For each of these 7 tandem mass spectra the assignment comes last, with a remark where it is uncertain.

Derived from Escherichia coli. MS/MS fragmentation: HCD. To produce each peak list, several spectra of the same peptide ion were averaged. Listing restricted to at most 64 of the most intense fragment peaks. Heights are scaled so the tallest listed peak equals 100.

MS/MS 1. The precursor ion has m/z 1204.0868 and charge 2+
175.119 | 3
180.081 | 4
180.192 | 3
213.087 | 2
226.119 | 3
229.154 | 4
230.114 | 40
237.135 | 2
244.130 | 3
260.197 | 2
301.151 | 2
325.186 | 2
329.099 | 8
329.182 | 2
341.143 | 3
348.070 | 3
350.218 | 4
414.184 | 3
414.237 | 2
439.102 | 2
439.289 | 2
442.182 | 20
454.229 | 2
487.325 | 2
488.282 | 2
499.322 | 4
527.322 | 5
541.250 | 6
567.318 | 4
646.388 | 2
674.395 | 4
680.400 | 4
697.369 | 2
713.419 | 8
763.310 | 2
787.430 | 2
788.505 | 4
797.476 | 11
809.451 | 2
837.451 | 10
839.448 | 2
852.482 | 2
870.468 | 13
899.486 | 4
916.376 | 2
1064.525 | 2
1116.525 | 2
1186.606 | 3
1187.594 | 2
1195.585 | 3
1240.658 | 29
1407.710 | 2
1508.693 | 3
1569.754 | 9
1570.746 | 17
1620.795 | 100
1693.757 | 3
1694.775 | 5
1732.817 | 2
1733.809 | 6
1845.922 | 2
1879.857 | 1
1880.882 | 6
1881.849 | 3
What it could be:
#1 KGDLIFYPN[Deamidated]SQEDGEPENILK (very likely)
Labelled peaks:
ion	m/z
y(2)+	260.197
b(3)+	301.151
b(4)+	414.237
y(4)+	487.325
a(5)+	499.322
b(5)+	527.322
a(6)+	646.388
b(6)+	674.395
y(6)+	713.419
a(7)+	809.451
b(7)+	837.451
y(8)+	899.486
prec-NH3++	1195.585
b(13)+	1508.693
y(14)+	1570.746
b(15)+	1694.775
y(15)+	1733.809
y(16)+	1880.882

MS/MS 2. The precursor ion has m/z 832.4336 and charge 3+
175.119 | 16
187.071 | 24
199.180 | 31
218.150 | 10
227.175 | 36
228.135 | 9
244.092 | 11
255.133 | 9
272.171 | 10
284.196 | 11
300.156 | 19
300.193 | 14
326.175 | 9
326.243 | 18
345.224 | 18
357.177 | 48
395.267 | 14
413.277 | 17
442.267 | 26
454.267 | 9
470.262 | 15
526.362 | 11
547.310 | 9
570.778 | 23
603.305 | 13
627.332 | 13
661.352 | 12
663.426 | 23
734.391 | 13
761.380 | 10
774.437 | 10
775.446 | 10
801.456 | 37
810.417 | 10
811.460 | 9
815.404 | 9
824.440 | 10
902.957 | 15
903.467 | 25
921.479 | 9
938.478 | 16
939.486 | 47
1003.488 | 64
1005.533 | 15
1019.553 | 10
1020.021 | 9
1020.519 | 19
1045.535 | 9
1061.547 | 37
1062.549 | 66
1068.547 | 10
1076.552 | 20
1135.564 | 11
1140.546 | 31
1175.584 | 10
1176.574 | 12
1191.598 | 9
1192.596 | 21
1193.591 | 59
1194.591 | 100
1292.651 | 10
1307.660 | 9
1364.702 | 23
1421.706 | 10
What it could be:
#1 IIVMYAGQVVETGDAHAIFHAPR (near certain)
Species: Escherichia coli
Labelled peaks:
ion	m/z
y(1)+	175.119
a(2)+	199.180
b(2)+	227.175
internal GDA	244.092
y(2)+	272.171
b(3)+	326.243
y(5)+	627.332
y(15)++	810.417
y(7)+	811.460
y(17)++	902.957
y(17)++ iso1	903.467
y(18)++	938.478
y(9)+	1019.553
y(19)++	1020.021
y(19)++ iso1	1020.519
b(20)-NH3++	1068.547
y(11)+	1191.598
y(12)+	1292.651
y(13)+	1421.706

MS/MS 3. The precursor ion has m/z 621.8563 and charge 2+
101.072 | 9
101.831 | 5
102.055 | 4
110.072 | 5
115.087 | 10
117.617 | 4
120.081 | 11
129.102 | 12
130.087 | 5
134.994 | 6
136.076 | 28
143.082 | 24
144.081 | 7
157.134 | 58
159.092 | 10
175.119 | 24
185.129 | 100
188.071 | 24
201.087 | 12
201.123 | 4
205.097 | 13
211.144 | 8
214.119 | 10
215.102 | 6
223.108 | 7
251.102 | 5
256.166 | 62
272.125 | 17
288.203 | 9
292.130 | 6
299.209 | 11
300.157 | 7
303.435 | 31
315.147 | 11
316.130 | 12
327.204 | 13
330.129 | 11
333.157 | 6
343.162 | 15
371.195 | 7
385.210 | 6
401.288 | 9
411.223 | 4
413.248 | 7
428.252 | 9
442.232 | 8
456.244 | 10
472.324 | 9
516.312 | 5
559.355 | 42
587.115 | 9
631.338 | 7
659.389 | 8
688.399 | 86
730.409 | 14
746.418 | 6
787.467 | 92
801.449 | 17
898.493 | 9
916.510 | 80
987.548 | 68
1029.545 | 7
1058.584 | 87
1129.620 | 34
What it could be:
#1 IAAAEVESALLR (near certain)
Labelled peaks:
ion	m/z
imm(E)	102.055
internal AA-CO	115.087
internal AA	143.082
a(2)+	157.134
y(1)+	175.119
b(2)+	185.129
internal AE	201.087
internal AAA	214.119
b(3)+	256.166
internal AAE	272.125
y(2)+	288.203
a(4)+	299.209
internal AEV	300.157
b(4)+	327.204
internal AAAE	343.162
internal AAEV	371.195
y(3)+	401.288
a(5)+	428.252
b(5)+	456.244
y(4)+	472.324
y(5)+	559.355
y(6)+	688.399
y(7)+	787.467
y(8)-H2O+	898.493
y(8)+	916.510
y(9)+	987.548
y(10)+	1058.584
y(11)+	1129.620

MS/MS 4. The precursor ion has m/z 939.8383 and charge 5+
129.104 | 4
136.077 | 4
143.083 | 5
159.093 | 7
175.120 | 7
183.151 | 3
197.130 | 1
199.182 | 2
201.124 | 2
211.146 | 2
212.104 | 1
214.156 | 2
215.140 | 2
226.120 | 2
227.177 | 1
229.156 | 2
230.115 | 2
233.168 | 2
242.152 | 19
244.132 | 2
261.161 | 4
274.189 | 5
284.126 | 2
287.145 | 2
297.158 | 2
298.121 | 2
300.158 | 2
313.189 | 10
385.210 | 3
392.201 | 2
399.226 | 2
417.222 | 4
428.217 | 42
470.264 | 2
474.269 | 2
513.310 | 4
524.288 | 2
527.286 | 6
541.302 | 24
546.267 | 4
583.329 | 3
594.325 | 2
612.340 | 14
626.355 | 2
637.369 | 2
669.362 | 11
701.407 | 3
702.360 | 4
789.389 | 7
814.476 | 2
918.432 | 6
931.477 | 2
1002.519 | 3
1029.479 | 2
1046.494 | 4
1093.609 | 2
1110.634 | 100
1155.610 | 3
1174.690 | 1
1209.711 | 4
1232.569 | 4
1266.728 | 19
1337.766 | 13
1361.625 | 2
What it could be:
#1 IDPQVM[Oxidation]VERYGADTVRLFM[Oxidation]M[Oxidation]FASPADMTLEWQESGVEGANR (long shot)
#2 IDPQVM[Oxidation]VERYGADTVRLFM[Oxidation]MFASPADM[Oxidation]TLEWQESGVEGANR (long shot)
#3 IDPQVM[Oxidation]VERYGADTVRLFMM[Oxidation]FASPADM[Oxidation]TLEWQESGVEGANR (long shot)
#4 IDPQVMVERYGADTVRLFM[Oxidation]M[Oxidation]FASPADM[Oxidation]TLEWQESGVEGANR (long shot)
Positional isomers that this scan does not fully resolve.
Labelled peaks, taking the likeliest candidate:
ion	m/z
imm(Y)	136.077
imm(W)	159.093
y(1)+	175.120
a(2)+	201.124
y(4)+	417.222
y(5)+	546.267
y(7)+	702.360
y(8)+	789.389
y(9)+	918.432
y(10)-NH3+	1029.479
y(10)+	1046.494
y(11)+	1232.569
y(12)+	1361.625

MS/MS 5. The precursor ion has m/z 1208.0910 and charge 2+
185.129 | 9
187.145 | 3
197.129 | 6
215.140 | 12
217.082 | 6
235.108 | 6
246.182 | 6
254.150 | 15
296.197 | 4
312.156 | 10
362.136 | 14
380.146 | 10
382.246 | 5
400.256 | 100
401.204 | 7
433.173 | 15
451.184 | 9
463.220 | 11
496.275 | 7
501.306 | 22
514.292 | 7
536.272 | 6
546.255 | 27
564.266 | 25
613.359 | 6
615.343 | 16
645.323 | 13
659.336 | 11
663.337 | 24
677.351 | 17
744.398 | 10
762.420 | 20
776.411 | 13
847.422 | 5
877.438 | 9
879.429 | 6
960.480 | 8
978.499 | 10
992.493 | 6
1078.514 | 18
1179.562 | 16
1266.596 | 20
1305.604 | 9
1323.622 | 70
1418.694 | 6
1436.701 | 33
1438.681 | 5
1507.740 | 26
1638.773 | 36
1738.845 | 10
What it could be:
#1 IAYDTLVMALGSTSN[Deamidated]DFNTPGVK (near certain)
Species: Escherichia coli
Labelled peaks:
ion	m/z
b(2)+	185.129
internal TL-CO	187.145
internal TL-H2O	197.129
internal TL	215.140
internal DT	217.082
internal AY	235.108
y(2)+	246.182
internal PGV	254.150
internal YDT-H2O	362.136
internal YDT	380.146
y(4)-H2O+	382.246
y(4)+	400.256
internal AYDT	451.184
b(4)+	463.220
y(5)+	501.306
a(5)+	536.272
b(5)-H2O+	546.255
b(5)+	564.266
y(6)+	615.343
b(6)-H2O+	659.336
b(6)+	677.351
y(7)-H2O+	744.398
y(7)+	762.420
b(7)+	776.411
y(8)+	877.438
b(9)-H2O+	960.480
b(9)+	978.499
y(17)+	1738.845

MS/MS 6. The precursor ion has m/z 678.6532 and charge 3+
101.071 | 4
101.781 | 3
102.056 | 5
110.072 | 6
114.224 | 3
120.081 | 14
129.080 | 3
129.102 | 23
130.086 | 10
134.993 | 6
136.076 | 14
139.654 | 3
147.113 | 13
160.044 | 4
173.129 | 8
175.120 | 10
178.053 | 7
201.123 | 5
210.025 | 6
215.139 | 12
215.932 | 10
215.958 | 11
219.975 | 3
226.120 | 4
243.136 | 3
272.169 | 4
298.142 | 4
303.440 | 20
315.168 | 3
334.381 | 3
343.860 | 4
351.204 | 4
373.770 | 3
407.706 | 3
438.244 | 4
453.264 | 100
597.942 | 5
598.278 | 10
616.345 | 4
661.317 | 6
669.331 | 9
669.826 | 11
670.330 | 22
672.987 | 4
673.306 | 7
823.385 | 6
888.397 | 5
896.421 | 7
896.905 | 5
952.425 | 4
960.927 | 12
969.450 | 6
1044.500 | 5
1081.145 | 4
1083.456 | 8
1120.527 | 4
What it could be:
#1 IEYRYENDKDDELGFK (very likely)
Labelled peaks:
ion	m/z
imm(E)	102.056
imm(F)	120.081
y(1)-H2O+	129.102
y(1)-NH3+	130.086
imm(Y)	136.076
y(1)+	147.113
a(2)+	215.139
b(2)+	243.136
y(3)+	351.204
y(14)+++	597.942
y(14)+++ iso1	598.278
prec-NH3+++	672.987
y(7)+	823.385
y(14)++	896.421
y(15)-NH3++	952.425
y(15)++	960.927
b(8)+	1083.456

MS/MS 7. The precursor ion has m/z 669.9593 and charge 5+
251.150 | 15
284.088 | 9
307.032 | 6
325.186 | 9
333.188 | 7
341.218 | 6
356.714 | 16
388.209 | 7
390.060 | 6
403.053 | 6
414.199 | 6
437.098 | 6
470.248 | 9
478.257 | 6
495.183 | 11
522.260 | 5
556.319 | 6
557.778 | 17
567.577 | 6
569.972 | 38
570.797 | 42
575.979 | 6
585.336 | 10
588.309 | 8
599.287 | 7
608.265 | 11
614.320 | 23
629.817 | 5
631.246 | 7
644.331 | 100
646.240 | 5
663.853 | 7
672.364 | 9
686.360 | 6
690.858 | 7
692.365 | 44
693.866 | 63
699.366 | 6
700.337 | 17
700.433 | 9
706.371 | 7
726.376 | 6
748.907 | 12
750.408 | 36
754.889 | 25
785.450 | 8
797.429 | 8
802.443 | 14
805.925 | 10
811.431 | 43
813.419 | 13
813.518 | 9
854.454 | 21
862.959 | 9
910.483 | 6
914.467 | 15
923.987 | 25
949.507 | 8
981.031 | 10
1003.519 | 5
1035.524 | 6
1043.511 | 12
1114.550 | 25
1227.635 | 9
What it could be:
#1 IHHGGAGNTLTALHAGIPQIVFGQGADRPVNAR (very likely)
Labelled peaks:
ion	m/z
b(2)+	251.150
internal QIV	341.218
y(6)++	356.714
b(3)+	388.209
b(9)-H2O++	414.199
y(9)++	478.257
y(5)+	556.319
y(11)++	570.797
internal PQIVF	585.336
y(12)++	644.331
b(14)++	690.858
y(13)++	693.866
b(15)++	726.376
y(14)++	750.408
b(16)++	754.889
y(15)-NH3++	805.925
b(17)++	811.431
y(16)-NH3++	854.454
y(16)++	862.959
b(19)++	923.987